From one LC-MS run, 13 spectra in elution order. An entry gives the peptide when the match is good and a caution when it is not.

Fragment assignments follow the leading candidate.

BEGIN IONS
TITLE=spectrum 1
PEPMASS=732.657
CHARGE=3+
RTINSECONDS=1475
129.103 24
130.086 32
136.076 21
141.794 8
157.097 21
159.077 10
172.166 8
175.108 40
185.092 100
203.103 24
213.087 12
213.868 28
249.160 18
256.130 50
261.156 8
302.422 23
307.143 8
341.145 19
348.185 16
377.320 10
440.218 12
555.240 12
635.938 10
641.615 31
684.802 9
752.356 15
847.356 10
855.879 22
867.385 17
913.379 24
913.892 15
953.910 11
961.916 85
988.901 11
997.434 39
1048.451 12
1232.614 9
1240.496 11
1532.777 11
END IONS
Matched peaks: y2 261.156, y3 348.185, y6 752.356, y7 867.385, y10 1240.496, y11^2+ 684.802, y14^2+ 855.879, y16^2+ 961.916, y16^3+ 641.615, y17^2+ 997.434, b2 203.103, y1-H2O 129.103, y1-NH3 130.086, y14-NH3^2+ 847.356, b2-H2O 185.092, b3-H2O 256.130, a2 175.108, PD internal 213.087, PDQ internal 341.145, PDQVD internal 555.240
First choice: TTAPDQVDKEDEDFQESNK, 99%
Cleavages seen: 9 of 18 | Species: Homo sapiens | Specificity: one end was not made by the enzyme | Residues whose order the peaks leave open: P4-D5, Q6-D8, E10-E12, F14-E16, N18-K19

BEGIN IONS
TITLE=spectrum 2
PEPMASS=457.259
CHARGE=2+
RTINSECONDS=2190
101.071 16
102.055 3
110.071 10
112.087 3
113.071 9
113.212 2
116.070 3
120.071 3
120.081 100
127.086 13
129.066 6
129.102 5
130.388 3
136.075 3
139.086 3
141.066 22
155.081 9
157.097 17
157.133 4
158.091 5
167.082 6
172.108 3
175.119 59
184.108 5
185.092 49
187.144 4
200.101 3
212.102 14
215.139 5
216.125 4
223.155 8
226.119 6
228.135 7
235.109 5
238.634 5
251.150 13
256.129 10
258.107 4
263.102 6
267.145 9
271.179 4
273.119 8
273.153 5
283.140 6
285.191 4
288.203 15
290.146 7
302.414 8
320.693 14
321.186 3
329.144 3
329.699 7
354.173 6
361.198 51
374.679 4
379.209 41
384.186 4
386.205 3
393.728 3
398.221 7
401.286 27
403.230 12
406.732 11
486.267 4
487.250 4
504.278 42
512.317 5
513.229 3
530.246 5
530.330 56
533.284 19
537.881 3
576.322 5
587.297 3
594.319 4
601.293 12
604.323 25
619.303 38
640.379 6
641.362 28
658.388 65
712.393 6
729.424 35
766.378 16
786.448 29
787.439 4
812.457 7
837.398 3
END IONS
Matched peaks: y1 175.119, y2 288.203, y3 401.286, y4 530.330, y5 658.388, y5^2+ 329.699, y6 729.424, y7 786.448, y7^2+ 393.728, b2 185.092, b3 256.129, b4 384.186, b5 513.229, y1-NH3 158.091, y2-NH3 271.179, y4-H2O 512.317, y5-H2O 640.379, y5-NH3 641.362, y5-H2O^2+ 320.693, y5-NH3^2+ 321.186, y6-NH3 712.393, b2-H2O 167.082, a2 157.097, a3 228.135, GA internal 129.066, AQ-CO internal 172.108, AQ internal 200.101, QE internal 258.107, AQE internal 329.144, imm. Q 101.071, imm. E 102.055, imm. R-NH3 112.087
First choice: (+26)-TGAQELLR, 85%
Cleavages seen: 7 of 7 | Species: Homo sapiens | Residues whose order the peaks leave open: none

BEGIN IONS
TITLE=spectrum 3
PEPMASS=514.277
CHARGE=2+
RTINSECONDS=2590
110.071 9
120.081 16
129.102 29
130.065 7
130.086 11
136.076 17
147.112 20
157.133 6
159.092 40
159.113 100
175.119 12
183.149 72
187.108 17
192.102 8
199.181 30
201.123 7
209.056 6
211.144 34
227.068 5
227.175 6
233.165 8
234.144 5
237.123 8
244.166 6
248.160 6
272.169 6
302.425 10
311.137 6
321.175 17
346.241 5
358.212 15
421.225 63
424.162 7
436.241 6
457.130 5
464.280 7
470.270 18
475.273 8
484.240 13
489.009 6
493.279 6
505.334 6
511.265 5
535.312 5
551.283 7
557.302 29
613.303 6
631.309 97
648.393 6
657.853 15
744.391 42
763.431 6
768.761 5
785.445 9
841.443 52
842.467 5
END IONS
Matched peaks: y1 147.112, y2 234.144, y3 321.175, y4 484.240, y5 631.309, y6 744.391, y7 841.443, y7^2+ 421.225, b2 187.108, y1-H2O 129.102, y1-NH3 130.086, a2 159.113, PI-CO internal 183.149, PI internal 211.144, FY internal 311.137, PIF internal 358.212, imm. F 120.081, imm. Y 136.076
First choice: SVPIFYSSK, 99%
Cleavages seen: 7 of 8 | Species: Homo sapiens | Specificity: one end was not made by the enzyme | Residues whose order the peaks leave open: S1-V2

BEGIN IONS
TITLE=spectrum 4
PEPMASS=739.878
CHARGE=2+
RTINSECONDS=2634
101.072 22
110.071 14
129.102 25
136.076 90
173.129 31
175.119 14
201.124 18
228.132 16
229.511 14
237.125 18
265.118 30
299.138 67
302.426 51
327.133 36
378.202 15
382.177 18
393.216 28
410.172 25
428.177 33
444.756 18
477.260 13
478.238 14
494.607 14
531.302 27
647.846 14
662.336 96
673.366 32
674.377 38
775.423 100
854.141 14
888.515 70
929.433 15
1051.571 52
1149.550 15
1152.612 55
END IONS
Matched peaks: y1 175.119, y4 531.302, y5 662.336, y6 775.423, y7 888.515, y7^2+ 444.756, y8 1051.571, y9 1152.612, b2 327.133, b3 428.177, b3-H2O 410.172, a2 299.138, YT-CO internal 237.125, YT internal 265.118, TYL internal 378.202, imm. Y 136.076
First choice: YYTYLIMNK(cam)GR, 70%

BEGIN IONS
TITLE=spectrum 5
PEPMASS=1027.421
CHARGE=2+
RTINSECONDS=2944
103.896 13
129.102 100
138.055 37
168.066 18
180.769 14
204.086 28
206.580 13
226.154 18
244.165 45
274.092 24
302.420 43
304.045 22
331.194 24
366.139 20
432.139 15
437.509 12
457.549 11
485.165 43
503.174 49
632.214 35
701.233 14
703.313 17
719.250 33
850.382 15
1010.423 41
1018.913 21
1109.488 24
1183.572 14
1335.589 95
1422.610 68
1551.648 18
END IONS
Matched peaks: y2 244.165, y3 331.194, y6 703.313, y7 850.382, y8 1010.423, y9 1109.488, y11 1335.589, y12 1422.610, y13 1551.648, b2 304.045, b3 432.139, b4 503.174, b5 632.214, b6 719.250, y1-H2O 129.102, y2-H2O 226.154, b4-H2O 485.165, b6-H2O 701.233, p-NH3^2+ 1018.913
First choice: C(pyrocam)C(cam)KAESPEVC(cam)FNEESPK, 90%
Cleavages seen: 11 of 16 | Species: Homo sapiens | Residues whose order the peaks leave open: C1-C2, P7-E8, N12-E14, P16-K17

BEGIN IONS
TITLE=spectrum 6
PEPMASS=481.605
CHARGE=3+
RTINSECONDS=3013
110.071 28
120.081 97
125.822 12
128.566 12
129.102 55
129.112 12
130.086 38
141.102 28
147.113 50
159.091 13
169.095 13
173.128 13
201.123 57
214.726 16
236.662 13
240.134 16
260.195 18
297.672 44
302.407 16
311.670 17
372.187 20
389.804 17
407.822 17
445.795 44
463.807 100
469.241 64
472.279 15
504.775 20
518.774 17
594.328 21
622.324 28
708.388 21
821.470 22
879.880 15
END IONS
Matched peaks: y1 147.113, y2 260.195, y6 708.388, y7 821.470, b3 372.187, b5 622.324, b5^2+ 311.670, b8^2+ 469.241, b9^2+ 518.774, y1-H2O 129.102, y1-NH3 130.086, b2-NH3 240.134, b2-H2O^2+ 120.081, LS-CO internal 173.128, LS internal 201.123, imm. H 110.071
First choice: AK(cam)DLHLSDVFLK, 65%; else (cam)-AKDLHLSDVFLK, 5%
The fragments leave the site open.

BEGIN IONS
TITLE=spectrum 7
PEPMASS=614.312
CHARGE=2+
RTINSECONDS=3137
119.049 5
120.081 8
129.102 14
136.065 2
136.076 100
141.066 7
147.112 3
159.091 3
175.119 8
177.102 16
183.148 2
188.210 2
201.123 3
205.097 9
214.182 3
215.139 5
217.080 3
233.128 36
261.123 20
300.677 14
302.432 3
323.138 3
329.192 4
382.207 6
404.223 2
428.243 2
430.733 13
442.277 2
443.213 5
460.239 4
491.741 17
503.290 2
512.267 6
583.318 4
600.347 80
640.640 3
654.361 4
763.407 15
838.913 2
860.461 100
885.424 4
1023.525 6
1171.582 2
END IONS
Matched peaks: y1 175.119, y3 404.223, y4 503.290, y5 600.347, y5^2+ 300.677, y6 763.407, y6^2+ 382.207, y7 860.461, y7^2+ 430.733, y8 1023.525, y8^2+ 512.267, b2 205.097, y5-NH3 583.318, a2 177.102, YP-CO internal 233.128, YP internal 261.123, imm. F 120.081, imm. Y 136.076
First choice: GFYPYPVQTR, 99%
Cleavages seen: 7 of 9 | Species: Homo sapiens | Specificity: one end was not made by the enzyme | Residues whose order the peaks leave open: G1-F2, Q8-T9

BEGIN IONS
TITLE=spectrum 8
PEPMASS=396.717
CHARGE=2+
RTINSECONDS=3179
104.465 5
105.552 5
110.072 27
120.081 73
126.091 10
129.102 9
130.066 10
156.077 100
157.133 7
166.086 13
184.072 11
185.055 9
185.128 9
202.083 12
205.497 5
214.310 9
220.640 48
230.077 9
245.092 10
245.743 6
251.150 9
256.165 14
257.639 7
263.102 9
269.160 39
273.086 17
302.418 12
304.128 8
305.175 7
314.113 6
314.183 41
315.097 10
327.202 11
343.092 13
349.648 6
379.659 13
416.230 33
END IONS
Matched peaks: y1 166.086, b2 185.128, b3 256.165, b4 327.202, y2-NH3 263.102, a2 157.133, imm. F 120.081
First choice: LAAAVSNF, 50%

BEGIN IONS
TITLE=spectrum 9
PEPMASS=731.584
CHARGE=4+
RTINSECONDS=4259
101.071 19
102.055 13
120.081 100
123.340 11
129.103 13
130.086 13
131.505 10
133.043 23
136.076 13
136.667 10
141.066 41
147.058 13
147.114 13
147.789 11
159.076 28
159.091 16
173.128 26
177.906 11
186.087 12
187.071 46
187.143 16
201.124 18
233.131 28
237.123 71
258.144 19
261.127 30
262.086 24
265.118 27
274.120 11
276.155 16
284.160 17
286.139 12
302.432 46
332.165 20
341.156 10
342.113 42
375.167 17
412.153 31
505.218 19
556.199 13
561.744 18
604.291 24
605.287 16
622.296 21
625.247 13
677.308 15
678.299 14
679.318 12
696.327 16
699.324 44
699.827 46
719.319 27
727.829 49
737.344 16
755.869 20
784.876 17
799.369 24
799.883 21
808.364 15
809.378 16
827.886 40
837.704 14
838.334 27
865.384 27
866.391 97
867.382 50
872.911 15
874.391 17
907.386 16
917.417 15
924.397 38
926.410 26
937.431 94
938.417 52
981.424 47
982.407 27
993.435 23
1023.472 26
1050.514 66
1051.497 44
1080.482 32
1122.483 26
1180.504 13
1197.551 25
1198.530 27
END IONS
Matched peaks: y1 147.114, y5 737.344, y6 866.391, y7 981.424, y8 1080.482, y10^2+ 677.308, y11^2+ 727.829, y13^2+ 827.886, b2 187.071, b3 286.139, b6 622.296, b7 679.318, b8 808.364, b9 865.384, b10 993.435, b11 1122.483, b11^2+ 561.744, b24^3+ 926.410, y1-H2O 129.103, y1-NH3 130.086, y7-CH4SO 917.417, y11-NH3^2+ 719.319, b6-H2O 604.291, a2 159.076, a3 258.144, ITC(cam) internal 375.167, imm. Q 101.071, imm. E 102.055, imm. F 120.081, imm. C(cam) 133.043
First choice: ADVQAHGEGQEFSITC(cam)LVDEEEM(ox)K(cam)K, 60%; else ADVQAHGEGQEFSITC(cam)LVDEE(cam)EM(ox)KK, 5%; else ADVQAHGEGQEFSITC(cam)LVDEEE(cam)M(ox)KK, 5%
The fragments leave the site open.

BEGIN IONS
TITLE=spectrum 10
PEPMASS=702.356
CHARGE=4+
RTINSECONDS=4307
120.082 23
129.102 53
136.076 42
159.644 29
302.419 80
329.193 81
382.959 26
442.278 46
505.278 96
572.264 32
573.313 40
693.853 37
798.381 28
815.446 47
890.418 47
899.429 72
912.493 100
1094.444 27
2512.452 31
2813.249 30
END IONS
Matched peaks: y3 329.193, y4 442.278, y5 573.313, y7 815.446, y8 912.493, y9^2+ 505.278, b17^2+ 899.429, b17-H2O^2+ 890.418
First choice: ADQDGLKPTIDKPSEDSPPLEMLGPR, 60%

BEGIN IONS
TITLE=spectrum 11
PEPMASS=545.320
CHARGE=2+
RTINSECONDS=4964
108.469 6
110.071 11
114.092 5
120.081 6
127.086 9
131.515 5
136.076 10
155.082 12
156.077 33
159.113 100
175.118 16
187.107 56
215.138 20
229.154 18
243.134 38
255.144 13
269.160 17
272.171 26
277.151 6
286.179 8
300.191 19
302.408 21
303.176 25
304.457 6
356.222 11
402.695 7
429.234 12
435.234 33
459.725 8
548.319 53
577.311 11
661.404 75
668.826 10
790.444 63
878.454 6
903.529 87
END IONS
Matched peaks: y1 175.118, y2 272.171, y3 435.234, y4 548.319, y5 661.404, y6 790.444, y7 903.529, b2 187.107, b3 300.191, b4 429.234, y2-NH3 255.144, a2 159.113, LE-CO internal 215.138, LE internal 243.134, imm. Y 136.076
First choice: SVLEILYPR, 99%
Cleavages seen: 7 of 8 | Species: Homo sapiens | Specificity: one end was not made by the enzyme | Residues whose order the peaks leave open: S1-V2

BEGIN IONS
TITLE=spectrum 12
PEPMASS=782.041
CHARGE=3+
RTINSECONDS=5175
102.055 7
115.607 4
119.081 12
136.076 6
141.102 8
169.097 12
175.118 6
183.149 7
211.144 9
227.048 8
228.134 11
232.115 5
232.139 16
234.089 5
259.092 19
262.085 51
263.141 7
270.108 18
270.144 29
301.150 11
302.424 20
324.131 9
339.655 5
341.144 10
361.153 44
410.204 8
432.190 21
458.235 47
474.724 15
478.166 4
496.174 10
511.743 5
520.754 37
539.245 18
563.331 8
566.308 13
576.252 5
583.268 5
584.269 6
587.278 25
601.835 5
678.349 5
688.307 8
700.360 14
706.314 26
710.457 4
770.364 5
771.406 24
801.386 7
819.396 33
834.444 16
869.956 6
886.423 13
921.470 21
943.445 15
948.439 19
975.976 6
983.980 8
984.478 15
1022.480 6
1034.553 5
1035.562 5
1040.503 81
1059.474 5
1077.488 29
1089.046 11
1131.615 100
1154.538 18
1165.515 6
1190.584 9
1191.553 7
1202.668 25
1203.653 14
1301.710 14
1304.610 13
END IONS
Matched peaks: y1 175.118, y2 232.139, y4 458.235, y5 587.278, y6 700.360, y7 771.406, y8 886.423, y9 943.445, y10 1040.503, y10^2+ 520.754, y11 1154.538, b2 324.131, b4 496.174, b6 706.314, b7 819.396, b7^2+ 410.204, b8 948.439, b8^2+ 474.724, b9 1077.488, b9^2+ 539.245, b11 1304.610, y10-H2O 1022.480, y10-H2O^2+ 511.743, b4-H2O 478.166, b6-H2O 688.307, b7-H2O 801.386, b9-H2O 1059.474, a1 102.055, PL-CO internal 183.149, PL internal 211.144, LN internal 228.134, EE internal 259.092, GDP internal 270.108, PGDA internal 341.144, PGDALE internal 583.268
First choice: EH(cam)GDPLIEELNPGDALEPEGR, 60%; else E(cam)HGDPLIEELNPGDALEPEGR, 10%
The fragments leave the site open.

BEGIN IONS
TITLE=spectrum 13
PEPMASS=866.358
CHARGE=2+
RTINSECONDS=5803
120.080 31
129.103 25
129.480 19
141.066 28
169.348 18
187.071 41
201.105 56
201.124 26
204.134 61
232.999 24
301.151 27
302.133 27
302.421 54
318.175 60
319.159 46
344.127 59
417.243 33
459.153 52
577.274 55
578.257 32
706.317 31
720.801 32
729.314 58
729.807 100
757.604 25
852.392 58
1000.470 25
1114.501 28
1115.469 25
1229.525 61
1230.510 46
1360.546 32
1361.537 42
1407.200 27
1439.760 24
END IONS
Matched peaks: y2 204.134, y3 319.159, y5 578.257, y6 706.317, y8 1000.470, y9 1115.469, y10 1230.510, y11 1361.537, y12^2+ 729.807, b2 187.071, y1-H2O 129.103, y3-H2O 301.151, y3-NH3 302.133, y12-H2O^2+ 720.801, PMD internal 344.127, PMDD internal 459.153, imm. F 120.080
First choice: ADSPMDDFFQC(cam)VN(deam)GK, 40%; else ADSPMDDFFQ(deam)C(cam)VNGK, 25%; else ADSPMDDFFQC(cam)VNGK via the M+1 peak, 25%
Species: Homo sapiens

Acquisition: Origin (species): Homo sapiens. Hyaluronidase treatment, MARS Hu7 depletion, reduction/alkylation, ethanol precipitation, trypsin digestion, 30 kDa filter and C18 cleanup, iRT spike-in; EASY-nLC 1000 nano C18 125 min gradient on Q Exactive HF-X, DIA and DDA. Sample details: material: synovial fluid; clinical group: knee osteoarthritis. Proteins were proteolysed with trypsin. The fragmentation method was HCD, and the measurements were made on Q Exactive HF-X.